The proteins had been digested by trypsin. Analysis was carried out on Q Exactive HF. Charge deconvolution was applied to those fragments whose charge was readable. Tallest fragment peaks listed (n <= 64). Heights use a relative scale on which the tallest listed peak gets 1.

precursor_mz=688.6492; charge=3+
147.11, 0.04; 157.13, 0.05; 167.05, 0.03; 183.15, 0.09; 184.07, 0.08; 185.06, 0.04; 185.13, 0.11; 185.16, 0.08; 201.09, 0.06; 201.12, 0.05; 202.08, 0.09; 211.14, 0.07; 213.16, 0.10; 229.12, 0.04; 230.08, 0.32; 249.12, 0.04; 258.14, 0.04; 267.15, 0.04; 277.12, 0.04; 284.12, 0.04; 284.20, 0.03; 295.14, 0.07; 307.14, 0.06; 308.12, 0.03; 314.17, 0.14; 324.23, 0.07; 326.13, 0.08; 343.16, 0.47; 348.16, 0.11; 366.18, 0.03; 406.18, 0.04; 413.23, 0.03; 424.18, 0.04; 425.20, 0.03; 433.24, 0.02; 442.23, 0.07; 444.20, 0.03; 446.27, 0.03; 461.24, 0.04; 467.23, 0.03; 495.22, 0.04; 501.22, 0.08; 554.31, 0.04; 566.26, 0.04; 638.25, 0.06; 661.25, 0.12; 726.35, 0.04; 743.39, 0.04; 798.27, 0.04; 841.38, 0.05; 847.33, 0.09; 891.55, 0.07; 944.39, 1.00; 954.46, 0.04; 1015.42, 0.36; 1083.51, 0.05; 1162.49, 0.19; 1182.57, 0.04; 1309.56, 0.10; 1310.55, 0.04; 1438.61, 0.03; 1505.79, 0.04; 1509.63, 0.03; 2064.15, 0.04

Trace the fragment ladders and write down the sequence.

The precursor is at m/z 688.6492, its charge is 3+, and its neutral mass is 2062.926 Da.

Start at 19.018 (water plus a proton) and follow the y series from the C-terminus:
y1 147.11: +128.09 = K
y2 307.14: +160.03 = C(+57.02)
y3 444.20: +137.06 = H
y4 501.22: +57.02 = G
y5 661.25: +160.03 = C(+57.02)
y6 847.33: +186.08 = W
y7 944.39: +97.06 = P
y8 1015.42: +71.03 = A
y9 1162.49: +147.07 = F
y10 1309.56: +147.07 = F
y11 1438.61: +129.05 = E
y12 1509.63: +71.02 = A
From the end of the y ladder to the whole peptide (MH+): 554.30 = a stretch of undetermined residues

b series (read from the N-terminus; start 1.007, a proton):
b2 230.08: +229.07 = possibly D + N
b3 343.16: +113.08 = L/I
b4 442.23: +99.07 = V

b 442.23 plus y 1509.63 differs from the neutral mass plus two protons by 113.08 = L/I

The steps fix [229.07]LVLAEFFAPWC[Carbamidomethyl]GHC[Carbamidomethyl]K, where a mass stands for residues that they leave open. Any L could be I.

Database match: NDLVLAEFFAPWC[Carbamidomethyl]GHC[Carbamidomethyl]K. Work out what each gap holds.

229.07: ND, 229.070 by calculation
Whole peptide: calculated 2062.939 Da, measured 2062.926.

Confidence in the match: strong, 90%
Assignments: 147.11 = y1; 157.13 = LA-CO internal; 185.13 = LA internal; 185.16 = LV-CO internal; 201.09 = AE internal; 201.12 = DL-CO internal; 202.08 = a2; 213.16 = LV internal; 229.12 = DL internal; 230.08 = b2; 249.12 = EF-CO internal; 267.15 = FF-CO internal; 277.12 = EF internal; 284.20 = VLA internal; 295.14 = FF internal; 307.14 = y2; 314.17 = LAE internal; 326.13 = b3-NH3; 343.16 = b3; 348.16 = AEF internal; 366.18 = FFA internal; 406.18 = EFF-H2O internal; 424.18 = EFF internal; 425.20 = b4-NH3; 442.23 = b4; 444.20 = y3; 461.24 = LAEF internal; 495.22 = AEFF internal; 501.22 = y4; 638.25 = PWC[Carbamidomethyl]GH internal; 661.25 = y5; 847.33 = y6; 944.39 = y7; 1015.42 = y8; 1162.49 = y9; 1309.56 = y10; 1438.61 = y11; 1509.63 = y12